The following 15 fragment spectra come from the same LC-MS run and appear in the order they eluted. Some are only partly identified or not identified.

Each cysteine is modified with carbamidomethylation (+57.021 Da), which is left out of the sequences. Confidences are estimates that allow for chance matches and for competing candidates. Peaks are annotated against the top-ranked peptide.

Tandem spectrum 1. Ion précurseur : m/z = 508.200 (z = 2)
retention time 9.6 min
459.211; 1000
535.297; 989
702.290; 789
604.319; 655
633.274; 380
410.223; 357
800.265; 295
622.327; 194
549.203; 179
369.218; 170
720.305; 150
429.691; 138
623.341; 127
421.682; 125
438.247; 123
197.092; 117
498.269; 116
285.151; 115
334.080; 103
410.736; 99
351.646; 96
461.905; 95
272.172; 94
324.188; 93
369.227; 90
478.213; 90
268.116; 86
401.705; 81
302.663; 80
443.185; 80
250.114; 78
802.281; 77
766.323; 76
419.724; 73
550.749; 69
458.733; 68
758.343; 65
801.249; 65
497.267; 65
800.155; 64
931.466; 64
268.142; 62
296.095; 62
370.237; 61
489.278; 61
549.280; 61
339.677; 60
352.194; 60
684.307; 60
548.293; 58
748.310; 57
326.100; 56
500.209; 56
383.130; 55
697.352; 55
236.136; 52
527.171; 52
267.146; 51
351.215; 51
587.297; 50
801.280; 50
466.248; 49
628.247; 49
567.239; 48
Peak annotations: y2 272.17; y3 369.23; y5 633.27; y6 720.31; b2 296.10; b3 383.13; y3-H2O 351.22; y3-NH3 352.19; y4-H3PO4 438.25; y5-H3PO4 535.30; y6-H3PO4 622.33; y6-H2O 702.29; y6-H2O++ 351.65; b3-H3PO4 285.15; b5-H3PO4 549.20; precursor-H3PO4++ 459.21
Peptide: S[+79.9663]KSPS[+79.9663]PPR (confidence 80%) or SKS[+79.9663]PS[+79.9663]PPR (confidence 15%)

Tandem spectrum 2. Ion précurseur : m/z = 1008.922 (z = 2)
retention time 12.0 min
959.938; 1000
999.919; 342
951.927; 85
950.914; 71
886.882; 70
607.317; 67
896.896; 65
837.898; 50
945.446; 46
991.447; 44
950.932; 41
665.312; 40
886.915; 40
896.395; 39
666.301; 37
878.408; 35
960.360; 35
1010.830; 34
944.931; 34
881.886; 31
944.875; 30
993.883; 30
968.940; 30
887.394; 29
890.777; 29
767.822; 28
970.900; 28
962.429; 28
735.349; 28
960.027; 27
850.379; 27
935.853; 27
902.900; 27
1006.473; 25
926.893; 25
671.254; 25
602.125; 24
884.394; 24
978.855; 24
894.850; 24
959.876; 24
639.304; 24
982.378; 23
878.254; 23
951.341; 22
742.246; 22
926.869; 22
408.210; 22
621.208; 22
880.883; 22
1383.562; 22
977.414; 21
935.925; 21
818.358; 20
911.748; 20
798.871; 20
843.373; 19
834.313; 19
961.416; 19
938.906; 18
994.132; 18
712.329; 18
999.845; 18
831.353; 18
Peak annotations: y4 408.21; y7 735.35; y8 850.38; y9 1006.47; y11++ 639.30; y15++ 886.88; b16++ 935.85; y15-H3PO4++ 837.90; b15-H3PO4++ 843.37; b16-H2O++ 926.87; precursor-H3PO4++ 959.94; precursor-H2O++ 999.92
Peptide: EDLQSS[+79.9663]RDRDETPSSSK (confidence 45%) or EDLQS[+79.9663]SRDRDETPSSSK (confidence 45%)

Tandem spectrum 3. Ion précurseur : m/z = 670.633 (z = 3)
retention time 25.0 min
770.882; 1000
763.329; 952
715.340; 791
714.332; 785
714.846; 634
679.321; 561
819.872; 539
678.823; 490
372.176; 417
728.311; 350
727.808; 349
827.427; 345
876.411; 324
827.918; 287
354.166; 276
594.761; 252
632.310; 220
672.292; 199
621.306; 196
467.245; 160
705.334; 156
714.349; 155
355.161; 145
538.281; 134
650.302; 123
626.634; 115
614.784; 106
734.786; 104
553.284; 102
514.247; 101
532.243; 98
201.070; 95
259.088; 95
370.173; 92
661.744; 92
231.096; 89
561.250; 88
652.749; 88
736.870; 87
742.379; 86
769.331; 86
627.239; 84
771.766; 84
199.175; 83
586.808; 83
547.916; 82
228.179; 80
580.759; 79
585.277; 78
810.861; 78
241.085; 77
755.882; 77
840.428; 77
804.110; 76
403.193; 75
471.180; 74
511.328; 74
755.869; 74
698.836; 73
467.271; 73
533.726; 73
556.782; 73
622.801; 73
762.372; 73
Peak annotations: y12++ 727.81; y13++ 763.33; y14++ 819.87; b3 372.18; y10-NH3++ 627.24; y12-H3PO4++ 678.82; y13-H3PO4++ 714.33; y14-H3PO4++ 770.88; y14-H2O++ 810.86; b3-H2O 354.17; b4-H2O 467.25; b5-H2O 538.28; y12-H3PO4++ 13C 679.32; y12++ 13C 728.31
Peptide: LEELAALQT[+79.9663]LCS[+79.9663]SSISK (confidence 25%) or LEELAALQT[+79.9663]LCSS[+79.9663]SISK (confidence 10%) or LEELAALQTLCS[+79.9663]S[+79.9663]SISK (confidence 5%) or another sequence or form (confidence 60%)

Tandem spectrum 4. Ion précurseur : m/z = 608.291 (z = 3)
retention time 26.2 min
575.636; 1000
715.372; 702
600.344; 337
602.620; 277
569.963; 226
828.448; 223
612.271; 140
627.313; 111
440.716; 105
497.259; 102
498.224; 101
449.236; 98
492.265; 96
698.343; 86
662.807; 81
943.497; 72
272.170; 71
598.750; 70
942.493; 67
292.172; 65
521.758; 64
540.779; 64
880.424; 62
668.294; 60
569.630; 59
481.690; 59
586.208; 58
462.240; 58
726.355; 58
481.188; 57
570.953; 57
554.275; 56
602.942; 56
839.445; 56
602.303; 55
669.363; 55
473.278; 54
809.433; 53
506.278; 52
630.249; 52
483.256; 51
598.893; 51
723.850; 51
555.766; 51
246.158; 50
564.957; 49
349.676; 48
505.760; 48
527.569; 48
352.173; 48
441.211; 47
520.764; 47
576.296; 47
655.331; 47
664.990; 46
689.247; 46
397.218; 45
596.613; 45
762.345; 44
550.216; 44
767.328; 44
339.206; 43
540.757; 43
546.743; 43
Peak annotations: y2 272.17; y5 600.34; y6 715.37; y7 828.45; y8 942.49; b8++ 498.22; b10++ 612.27; y6-NH3 698.34; y6-NH3++ 349.68; b6-H3PO4 669.36; b8-H3PO4++ 449.24; b11-H3PO4++ 627.31; precursor-H3PO4+++ 575.64; precursor-NH3+++ 602.62; y8 13C 943.50
Peptide: RLS[+79.9663]KDSNNLDQSLPR (confidence 95%)
Chemical formula: C71H124N25O29P
Order not shown by the fragments: R1-N7, Q11-L13, P14-R15

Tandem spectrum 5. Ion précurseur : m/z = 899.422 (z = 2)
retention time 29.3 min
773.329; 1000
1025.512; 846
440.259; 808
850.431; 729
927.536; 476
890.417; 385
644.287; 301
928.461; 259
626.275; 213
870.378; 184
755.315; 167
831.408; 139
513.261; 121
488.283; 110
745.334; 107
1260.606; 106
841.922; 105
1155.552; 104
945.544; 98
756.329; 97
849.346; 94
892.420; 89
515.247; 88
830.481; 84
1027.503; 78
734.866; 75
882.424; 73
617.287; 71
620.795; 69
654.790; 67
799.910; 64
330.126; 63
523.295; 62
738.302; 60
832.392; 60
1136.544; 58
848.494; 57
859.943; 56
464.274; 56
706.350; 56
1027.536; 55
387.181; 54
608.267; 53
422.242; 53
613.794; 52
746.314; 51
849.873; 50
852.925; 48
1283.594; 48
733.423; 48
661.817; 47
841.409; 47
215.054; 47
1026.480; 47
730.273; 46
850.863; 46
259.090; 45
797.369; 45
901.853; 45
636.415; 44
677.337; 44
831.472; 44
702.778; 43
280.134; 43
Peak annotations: y4 440.26; y7 831.41; y8 928.46; y9 1025.51; y9++ 513.26; y11 1283.59; y12++ 706.35; y13++ 734.87; b2 259.09; b3 330.13; b5 515.25; b6 644.29; b7 773.33; b8 870.38; y5-H3PO4 523.30; y7-H3PO4 733.42; y8-H3PO4 830.48; y9-H3PO4 927.54; y9-H3PO4++ 464.27; y10-H2O 1136.54; b6-H2O 626.28; b7-H2O 755.32; b12-H3PO4 1260.61; a7 745.33; precursor-H3PO4++ 850.43; precursor-H2O++ 890.42
Peptide: EEAGKEEPPPLT[+79.9663]PPAR (confidence 99%)
Chemical formula: C75H121N20O29P
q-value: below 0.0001
Order not shown by the fragments: P10-T12, P13-R16

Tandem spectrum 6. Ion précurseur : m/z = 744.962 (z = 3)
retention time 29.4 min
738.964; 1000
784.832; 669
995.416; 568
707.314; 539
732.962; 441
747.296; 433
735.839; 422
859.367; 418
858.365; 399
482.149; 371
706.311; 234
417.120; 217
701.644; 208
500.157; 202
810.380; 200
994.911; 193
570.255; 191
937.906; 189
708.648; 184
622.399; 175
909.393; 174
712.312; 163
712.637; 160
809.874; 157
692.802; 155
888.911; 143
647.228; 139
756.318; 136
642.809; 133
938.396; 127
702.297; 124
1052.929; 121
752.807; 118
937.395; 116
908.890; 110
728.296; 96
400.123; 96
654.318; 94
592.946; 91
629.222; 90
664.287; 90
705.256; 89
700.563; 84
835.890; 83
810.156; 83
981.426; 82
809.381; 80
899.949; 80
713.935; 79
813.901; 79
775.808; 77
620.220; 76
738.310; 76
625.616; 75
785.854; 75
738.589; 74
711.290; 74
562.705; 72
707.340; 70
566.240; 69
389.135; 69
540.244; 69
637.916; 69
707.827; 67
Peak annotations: y5 622.40; y12++ 756.32; y13++ 784.83; y14++ 858.37; y15++ 908.89; y16++ 937.40; y17++ 994.91; b4 417.12; y11-H3PO4++ 642.81; y12-H3PO4++ 707.34; y13-H3PO4++ 735.84; y14-H3PO4++ 809.38; b5-H2O 500.16; b6-H2O 647.23; precursor-H3PO4+++ 712.31; precursor-H2O+++ 738.96; y15++ 13C 909.39
Peptide: EDDGTFGEYS[+79.9663]DAEDHKPLK (confidence 85%) or EDDGTFGEY[+79.9663]SDAEDHKPLK (confidence 5%)
Chemical formula: C92H134N23O40P
Order not shown by the fragments: E1-D2, E8-D14, H15-K19

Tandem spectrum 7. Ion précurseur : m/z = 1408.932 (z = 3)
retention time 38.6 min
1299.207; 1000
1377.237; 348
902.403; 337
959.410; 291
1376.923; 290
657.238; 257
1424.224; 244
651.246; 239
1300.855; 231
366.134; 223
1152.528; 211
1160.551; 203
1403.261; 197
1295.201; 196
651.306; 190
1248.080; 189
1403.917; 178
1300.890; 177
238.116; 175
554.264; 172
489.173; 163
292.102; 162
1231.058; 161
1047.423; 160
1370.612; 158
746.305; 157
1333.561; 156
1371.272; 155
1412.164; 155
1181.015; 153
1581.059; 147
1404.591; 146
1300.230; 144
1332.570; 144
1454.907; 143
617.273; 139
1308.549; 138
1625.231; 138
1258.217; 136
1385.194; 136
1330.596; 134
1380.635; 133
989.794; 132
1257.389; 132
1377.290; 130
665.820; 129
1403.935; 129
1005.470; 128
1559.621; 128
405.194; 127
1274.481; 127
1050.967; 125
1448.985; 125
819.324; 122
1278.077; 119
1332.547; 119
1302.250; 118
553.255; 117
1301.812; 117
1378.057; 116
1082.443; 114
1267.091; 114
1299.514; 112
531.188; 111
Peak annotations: y3 405.19; y5 617.27; y6 746.31; y8 1005.47; y11 1330.60; y11++ 665.82; y16++ 959.41; y36+++ 1299.21; b6 651.25; b8 819.32; y18-NH3++ 1050.97; b6-H3PO4 553.26; precursor-NH3+++ 1403.26
Peptide: TEVPGS[+79.9663]PAGTEGNCQEATGPSTVDTQNEPLDMKEPDEEK (confidence 40%) or T[+79.9663]EVPGSPAGTEGNCQEATGPSTVDTQNEPLDMKEPDEEK (confidence 5%) or another sequence or form (confidence 55%)

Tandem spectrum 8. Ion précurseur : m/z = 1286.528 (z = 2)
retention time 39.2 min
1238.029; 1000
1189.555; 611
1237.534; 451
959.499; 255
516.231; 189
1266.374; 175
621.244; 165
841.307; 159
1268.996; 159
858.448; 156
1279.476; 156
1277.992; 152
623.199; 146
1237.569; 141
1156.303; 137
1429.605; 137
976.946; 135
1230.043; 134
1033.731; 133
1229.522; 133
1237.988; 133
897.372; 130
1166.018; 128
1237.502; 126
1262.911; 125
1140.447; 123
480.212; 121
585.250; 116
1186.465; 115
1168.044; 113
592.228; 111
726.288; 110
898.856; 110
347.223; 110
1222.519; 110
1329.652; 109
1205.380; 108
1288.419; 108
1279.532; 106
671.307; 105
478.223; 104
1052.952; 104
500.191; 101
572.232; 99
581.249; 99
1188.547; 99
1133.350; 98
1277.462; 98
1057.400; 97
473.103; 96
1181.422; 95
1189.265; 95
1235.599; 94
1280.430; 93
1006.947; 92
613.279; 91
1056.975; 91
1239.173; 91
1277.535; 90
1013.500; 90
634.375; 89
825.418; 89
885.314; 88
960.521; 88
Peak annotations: y8 858.45; y9 959.50; y11 1235.60; b6 726.29; b7 841.31; b10 1266.37; b5-H2O 621.24; precursor-H3PO4++ 1237.53; precursor-H2O++ 1277.54; precursor-NH3++ 1277.99; precursor-H3PO4++ 13C 1238.03
Peptide: DLS[+79.9663]RSSDS[+79.9663]EEAFETPESTTPVK (confidence 35%) or DLSRS[+79.9663]SDS[+79.9663]EEAFETPESTTPVK (confidence 25%) or DLSRSS[+79.9663]DS[+79.9663]EEAFETPESTTPVK (confidence 20%) or another sequence or form (confidence 20%)

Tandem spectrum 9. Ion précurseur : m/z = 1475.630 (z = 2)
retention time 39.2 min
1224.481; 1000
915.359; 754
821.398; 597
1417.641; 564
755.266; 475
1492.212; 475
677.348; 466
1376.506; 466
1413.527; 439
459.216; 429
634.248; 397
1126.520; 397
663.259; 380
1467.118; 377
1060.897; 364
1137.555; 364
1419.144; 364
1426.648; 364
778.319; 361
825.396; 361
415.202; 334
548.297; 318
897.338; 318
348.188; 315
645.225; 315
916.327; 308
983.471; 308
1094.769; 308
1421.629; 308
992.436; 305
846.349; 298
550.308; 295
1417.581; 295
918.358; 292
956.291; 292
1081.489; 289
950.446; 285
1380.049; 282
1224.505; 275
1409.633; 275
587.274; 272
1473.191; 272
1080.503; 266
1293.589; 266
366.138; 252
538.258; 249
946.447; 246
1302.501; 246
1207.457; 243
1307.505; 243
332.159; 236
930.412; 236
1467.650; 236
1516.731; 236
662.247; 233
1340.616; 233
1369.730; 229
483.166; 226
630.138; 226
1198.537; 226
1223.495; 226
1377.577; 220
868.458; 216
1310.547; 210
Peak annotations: y3 348.19; y5 548.30; y6 677.35; y8 821.40; y9 950.45; b3 415.20; b5 662.25; b7 846.35; b10 1223.50; b12 1417.58; b5-NH3 645.23; b8-H3PO4 915.36; b11-H2O 1302.50; precursor-H3PO4++ 1426.65; precursor-NH3++ 1467.12; b10 13C 1224.51
Peptide: ERECSPSS[+79.9663]PLPPLPEDEEGSEVTNSK (confidence 80%) or ERECSPS[+79.9663]SPLPPLPEDEEGSEVTNSK (confidence 5%) or another sequence or form (confidence 15%)

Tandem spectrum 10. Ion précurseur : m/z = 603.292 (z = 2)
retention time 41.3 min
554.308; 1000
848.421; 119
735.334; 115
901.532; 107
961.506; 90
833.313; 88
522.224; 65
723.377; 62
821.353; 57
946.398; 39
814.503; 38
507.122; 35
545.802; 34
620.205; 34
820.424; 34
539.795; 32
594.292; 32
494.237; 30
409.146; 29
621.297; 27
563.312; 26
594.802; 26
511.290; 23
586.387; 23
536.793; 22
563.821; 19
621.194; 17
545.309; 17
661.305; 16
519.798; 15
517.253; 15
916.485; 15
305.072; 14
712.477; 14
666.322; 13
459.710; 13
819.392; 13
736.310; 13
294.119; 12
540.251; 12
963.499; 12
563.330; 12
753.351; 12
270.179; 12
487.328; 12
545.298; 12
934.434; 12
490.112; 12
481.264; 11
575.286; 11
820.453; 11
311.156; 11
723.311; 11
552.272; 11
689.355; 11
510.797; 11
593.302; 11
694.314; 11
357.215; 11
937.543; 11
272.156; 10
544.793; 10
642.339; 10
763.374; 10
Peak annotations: y5 586.39; y7 814.50; y8 901.53; y9++ 519.80; b4 507.12; b5 620.21; b7 833.31; b8 946.40; y9-H2O++ 510.80; y9-NH3++ 511.29; b3-H3PO4 294.12; b4-H3PO4 409.15; b5-H3PO4 522.22; b6-H3PO4 621.30; b7-H3PO4 735.33; b8-H3PO4 848.42; b9-H3PO4 961.51; precursor-H3PO4++ 554.31; precursor-H2O++ 594.29
Peptide: S[+79.9663]HSDIVNLIK (confidence 98%)
Chemical formula: C49H85N14O19P
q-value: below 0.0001
Order not shown by the fragments: V6-N7, I9-K10

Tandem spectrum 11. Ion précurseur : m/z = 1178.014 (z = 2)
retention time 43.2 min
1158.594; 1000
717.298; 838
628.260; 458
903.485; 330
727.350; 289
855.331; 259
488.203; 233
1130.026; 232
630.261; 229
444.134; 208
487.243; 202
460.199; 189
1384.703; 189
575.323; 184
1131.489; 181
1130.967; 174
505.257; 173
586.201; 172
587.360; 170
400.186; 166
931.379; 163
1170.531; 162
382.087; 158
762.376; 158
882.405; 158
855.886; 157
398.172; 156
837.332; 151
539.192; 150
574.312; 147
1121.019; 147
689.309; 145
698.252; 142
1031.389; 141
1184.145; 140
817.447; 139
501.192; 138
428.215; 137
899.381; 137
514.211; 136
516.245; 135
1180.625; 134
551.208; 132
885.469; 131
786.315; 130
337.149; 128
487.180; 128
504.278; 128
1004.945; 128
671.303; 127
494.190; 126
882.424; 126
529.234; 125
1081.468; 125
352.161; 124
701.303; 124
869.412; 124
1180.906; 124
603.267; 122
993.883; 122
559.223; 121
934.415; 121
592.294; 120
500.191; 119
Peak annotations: y6 574.31; y9 903.49; y12 1158.59; y14 1384.70; y19++ 934.42; b5 488.20; b8 717.30; y9-H2O 885.47; y15-H3PO4++ 727.35; y18-NH3++ 882.41; b7-H2O 628.26; b9-H2O 786.32; a5 460.20; a8 689.31
Peptide: SDDGLSAASS[+79.9663]PEPGTSELAGEGLK (confidence 75%) or SDDGLSAAS[+79.9663]SPEPGTSELAGEGLK (confidence 10%) or another sequence or form (confidence 15%)

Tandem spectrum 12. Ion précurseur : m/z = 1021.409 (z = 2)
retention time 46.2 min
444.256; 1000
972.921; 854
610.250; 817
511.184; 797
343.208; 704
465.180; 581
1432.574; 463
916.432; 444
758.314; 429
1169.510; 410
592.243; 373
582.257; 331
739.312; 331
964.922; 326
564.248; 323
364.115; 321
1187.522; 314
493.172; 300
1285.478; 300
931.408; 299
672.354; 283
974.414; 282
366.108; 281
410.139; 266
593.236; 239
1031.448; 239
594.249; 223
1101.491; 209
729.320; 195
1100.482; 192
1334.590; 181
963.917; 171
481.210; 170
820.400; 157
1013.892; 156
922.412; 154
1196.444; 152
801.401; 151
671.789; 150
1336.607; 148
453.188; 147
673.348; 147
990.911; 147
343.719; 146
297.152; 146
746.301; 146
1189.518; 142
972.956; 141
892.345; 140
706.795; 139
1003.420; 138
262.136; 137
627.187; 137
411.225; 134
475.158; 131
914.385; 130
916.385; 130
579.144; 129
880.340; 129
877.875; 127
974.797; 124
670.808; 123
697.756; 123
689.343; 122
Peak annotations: y3 343.21; y4 444.26; y6 672.35; y7 801.40; y8 916.43; y9 1031.45; y11 1285.48; y12 1432.57; b3 364.12; b4 511.18; b5 610.25; y10-H3PO4 1100.48; y11-H3PO4 1187.52; y11-H3PO4++ 594.25; y12-H3PO4 1334.59; b4-H2O 493.17; b5-H2O 592.24; b6-H2O 739.31; a5 582.26; int. SM[+15.9949]FV 481.21; y10-H3PO4 13C 1101.49
Peptide: ESM[+15.9949]FVFSS[+79.9663]DDEEVTPAR (confidence 90%) or ESM[+15.9949]FVFS[+79.9663]SDDEEVTPAR (confidence 5%)
Chemical formula: C83H125N20O36PS
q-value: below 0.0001
Order not shown by the fragments: E1-M3, S7-S8, E12-V13, P15-R17

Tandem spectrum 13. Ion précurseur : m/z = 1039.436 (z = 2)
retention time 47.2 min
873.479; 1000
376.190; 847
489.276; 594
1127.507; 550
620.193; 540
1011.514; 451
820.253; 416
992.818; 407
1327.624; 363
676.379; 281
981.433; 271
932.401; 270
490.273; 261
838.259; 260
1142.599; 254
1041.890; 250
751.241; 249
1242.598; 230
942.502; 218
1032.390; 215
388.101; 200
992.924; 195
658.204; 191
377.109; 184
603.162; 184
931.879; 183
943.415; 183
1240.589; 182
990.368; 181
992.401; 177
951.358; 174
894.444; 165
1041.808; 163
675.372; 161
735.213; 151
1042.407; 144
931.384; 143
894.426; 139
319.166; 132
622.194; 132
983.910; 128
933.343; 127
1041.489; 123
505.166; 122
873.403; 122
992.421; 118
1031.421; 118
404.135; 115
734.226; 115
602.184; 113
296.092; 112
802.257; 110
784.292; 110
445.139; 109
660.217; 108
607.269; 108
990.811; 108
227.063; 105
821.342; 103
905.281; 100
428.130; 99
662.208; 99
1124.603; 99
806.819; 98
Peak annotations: y3 319.17; y4 376.19; y5 489.28; y7 675.37; y9 873.48; y11 1127.51; y12 1240.59; y13 1327.62; y17++ 931.38; b3 377.11; b4 505.17; b5 620.19; b6 751.24; b7 838.26; b8 951.36; y10-H3PO4 942.50; y12-H3PO4 1142.60; b5-H2O 602.18; b5-NH3 603.16; b6-NH3 734.23; b7-H2O 820.25; b8-H2O 933.34; y17++ 13C 931.88
Peptide: SECQDMSLSS[+79.9663]PTSVLGGSR (confidence 98%)
Chemical formula: C78H133N24O36PS2
Order not shown by the fragments: S1-E2, S9-S10, P11-T12, S13-V14, G17-R19

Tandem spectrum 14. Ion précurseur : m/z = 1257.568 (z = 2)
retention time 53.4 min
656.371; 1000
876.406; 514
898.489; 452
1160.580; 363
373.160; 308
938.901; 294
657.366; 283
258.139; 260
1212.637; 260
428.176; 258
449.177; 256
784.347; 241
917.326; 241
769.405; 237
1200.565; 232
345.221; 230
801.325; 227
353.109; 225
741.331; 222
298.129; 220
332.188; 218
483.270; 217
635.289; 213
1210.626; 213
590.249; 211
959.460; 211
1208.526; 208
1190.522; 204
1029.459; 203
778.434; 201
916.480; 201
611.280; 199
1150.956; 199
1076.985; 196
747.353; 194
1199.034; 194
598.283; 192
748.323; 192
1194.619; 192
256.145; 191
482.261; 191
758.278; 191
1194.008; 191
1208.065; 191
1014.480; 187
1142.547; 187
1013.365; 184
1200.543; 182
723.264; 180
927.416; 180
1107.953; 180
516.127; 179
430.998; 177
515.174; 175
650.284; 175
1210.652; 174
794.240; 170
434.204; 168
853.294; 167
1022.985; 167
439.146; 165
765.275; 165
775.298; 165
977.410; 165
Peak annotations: y6 656.37; y8 898.49; y11 1210.65; y21-H2O++ 1199.03
Peptide: VESVSSEET[+79.9663]FEPSQELPAEALR (confidence 20%) or VESVS[+79.9663]SEETFEPSQELPAEALR (confidence 15%) or VESVSS[+79.9663]EETFEPSQELPAEALR (confidence 10%) or VES[+79.9663]VSSEETFEPSQELPAEALR (confidence 10%) or another sequence or form (confidence 45%)

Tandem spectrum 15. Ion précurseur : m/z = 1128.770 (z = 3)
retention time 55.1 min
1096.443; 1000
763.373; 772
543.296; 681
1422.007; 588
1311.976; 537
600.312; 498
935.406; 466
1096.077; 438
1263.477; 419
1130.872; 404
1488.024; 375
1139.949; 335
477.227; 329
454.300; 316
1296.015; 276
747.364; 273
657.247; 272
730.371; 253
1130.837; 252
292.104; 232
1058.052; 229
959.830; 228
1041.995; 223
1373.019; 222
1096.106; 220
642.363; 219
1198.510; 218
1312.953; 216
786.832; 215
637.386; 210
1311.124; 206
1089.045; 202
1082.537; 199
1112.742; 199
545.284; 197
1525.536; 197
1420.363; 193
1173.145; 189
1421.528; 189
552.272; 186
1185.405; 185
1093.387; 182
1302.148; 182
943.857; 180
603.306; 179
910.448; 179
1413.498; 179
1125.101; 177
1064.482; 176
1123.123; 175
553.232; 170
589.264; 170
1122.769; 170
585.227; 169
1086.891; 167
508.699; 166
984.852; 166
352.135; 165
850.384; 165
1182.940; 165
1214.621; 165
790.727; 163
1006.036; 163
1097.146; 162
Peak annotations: y4 477.23; y8++ 508.70; y15++ 959.83; y24++ 1421.53; y27+++ 1058.05; b5 543.30; b6 600.31; b7 763.37; precursor-H3PO4+++ 1096.11; precursor-H2O+++ 1122.77
Peptide: VLQAMGYPTGFDADIECMS[+79.9663]SDEKS[+79.9663]DNESK (confidence 25%) or VLQAMGYPTGFDADIECMSS[+79.9663]DEKS[+79.9663]DNESK (confidence 15%) or VLQAMGYPTGFDADIECMS[+79.9663]S[+79.9663]DEKSDNESK (confidence 10%) or another sequence or form (confidence 50%)

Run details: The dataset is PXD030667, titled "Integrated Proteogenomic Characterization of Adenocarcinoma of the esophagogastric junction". The biological material was derived from Homo sapiens. Proteins were proteolysed with trypsin. Run on autoflex.